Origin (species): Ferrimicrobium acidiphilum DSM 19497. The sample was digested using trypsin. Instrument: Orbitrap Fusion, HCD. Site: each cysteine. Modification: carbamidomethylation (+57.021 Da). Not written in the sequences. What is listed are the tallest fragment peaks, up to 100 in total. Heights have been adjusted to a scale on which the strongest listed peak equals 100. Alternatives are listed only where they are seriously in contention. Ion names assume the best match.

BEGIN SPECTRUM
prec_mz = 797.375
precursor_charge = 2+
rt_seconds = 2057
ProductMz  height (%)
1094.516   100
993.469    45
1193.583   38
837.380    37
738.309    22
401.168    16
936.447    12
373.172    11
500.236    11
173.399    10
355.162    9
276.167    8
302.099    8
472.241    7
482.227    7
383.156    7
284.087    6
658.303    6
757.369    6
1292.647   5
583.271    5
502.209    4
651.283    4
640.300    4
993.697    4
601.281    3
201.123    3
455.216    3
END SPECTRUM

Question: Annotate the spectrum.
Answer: 276.167: y2+ +TR; 651.283: y5+ +Q(+0.98)MD; 738.309: y6+ +S; 837.380: y7+ +V; 936.447: y8+ +V; 993.469: y9+ +G; 1094.516: y10+ +T; 1193.583: y11+ +V; 1292.647: y12+ +V; 302.099: b3+ +EGD; 401.168: b4+ +V; 500.236: b5+ +V; 601.281: b6+ +T; 658.303: b7+ +G; 757.369: b8+ +V; 284.087: b3-H2O+; 383.156: b4-H2O+; 482.227: b5-H2O+; 583.271: b6-H2O+; 640.300: b7-H2O+; 373.172: a4+; 472.241: a5+; 201.123: int. VT

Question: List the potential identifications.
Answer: EGDVVTGVVSQ(+0.98)MDTR (0.95)